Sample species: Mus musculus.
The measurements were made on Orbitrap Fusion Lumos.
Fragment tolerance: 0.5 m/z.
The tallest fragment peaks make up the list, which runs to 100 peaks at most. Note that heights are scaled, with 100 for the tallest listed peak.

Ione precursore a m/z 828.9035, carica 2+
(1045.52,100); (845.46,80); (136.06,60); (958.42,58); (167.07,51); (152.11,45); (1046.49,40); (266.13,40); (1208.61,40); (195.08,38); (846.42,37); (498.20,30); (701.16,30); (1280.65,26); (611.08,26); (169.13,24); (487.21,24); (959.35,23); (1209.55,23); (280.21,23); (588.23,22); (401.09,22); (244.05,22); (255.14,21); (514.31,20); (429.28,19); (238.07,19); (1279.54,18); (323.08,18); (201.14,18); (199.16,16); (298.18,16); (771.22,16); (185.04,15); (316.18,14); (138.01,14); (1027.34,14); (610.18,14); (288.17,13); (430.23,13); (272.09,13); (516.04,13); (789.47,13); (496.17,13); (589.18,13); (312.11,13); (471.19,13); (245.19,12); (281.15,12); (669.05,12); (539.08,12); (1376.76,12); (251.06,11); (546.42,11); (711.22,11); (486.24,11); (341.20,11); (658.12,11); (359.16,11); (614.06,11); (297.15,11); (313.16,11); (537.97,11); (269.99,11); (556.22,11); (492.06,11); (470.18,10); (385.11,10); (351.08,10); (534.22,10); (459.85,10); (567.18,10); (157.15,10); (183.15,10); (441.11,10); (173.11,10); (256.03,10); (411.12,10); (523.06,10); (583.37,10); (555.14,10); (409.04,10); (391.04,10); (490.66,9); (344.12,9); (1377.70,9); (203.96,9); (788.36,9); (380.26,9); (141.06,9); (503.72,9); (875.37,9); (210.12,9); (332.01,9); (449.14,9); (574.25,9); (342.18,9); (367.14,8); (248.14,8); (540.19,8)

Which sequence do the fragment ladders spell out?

Neutral mass 1655.792 Da (precursor m/z 828.9035, 2+).

y series (read from the C-terminus; start 19.018, water plus a proton):
y2 272.09: +253.07 = possibly P + R
y3 359.16: +87.07 = S
y4 430.23: +71.07 = A
y5 487.21: +56.98 = G
y6 588.23: +101.02 = T
y8 788.36: +200.13 = possibly A + E, or C + P, or L/I + S, or T + V
y9 845.46: +57.10 = G
y10 958.42: +112.96 = L/I
y11 1045.52: +87.10 = S
y12 1208.61: +163.09 = Y
y13 1279.54: +70.93 = A
y14 1376.76: +97.22 = P
MH+ minus the last y ion: 280.04 = residues left unassigned

Sequence with mass gaps: <280.04>PAYSLG<200.13>TGAS<253.07>. L is written for L/I.

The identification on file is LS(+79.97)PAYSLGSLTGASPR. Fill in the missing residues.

- LS(+79.97): calculated 280.082, observed 280.04
- SL: calculated 200.116, observed 200.13
- PR: calculated 253.154, observed 253.07
Whole peptide: calculated 1655.792 Da, measured 1655.792.

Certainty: near certain
Explained peaks:
1045.52  y_11
845.46  y_9
136.06  imm. Y
958.42  y_10
1046.49  y_11 M+1
1208.61  y_12
846.42  y_9 M+1
1280.65  b_13-H2O
487.21  y_5
959.35  y_10 M+1
280.21  b_3-H3PO4
588.23  y_6
255.14  y_2-NH3
1279.54  y_13
430.23  y_4
272.09  y_2
1376.76  y_14
359.16  y_3
470.18  y_5-NH3
351.08  b_4-H3PO4
183.15  b_2-H3PO4
1377.70  y_14 M+1
788.36  y_8
449.14  b_4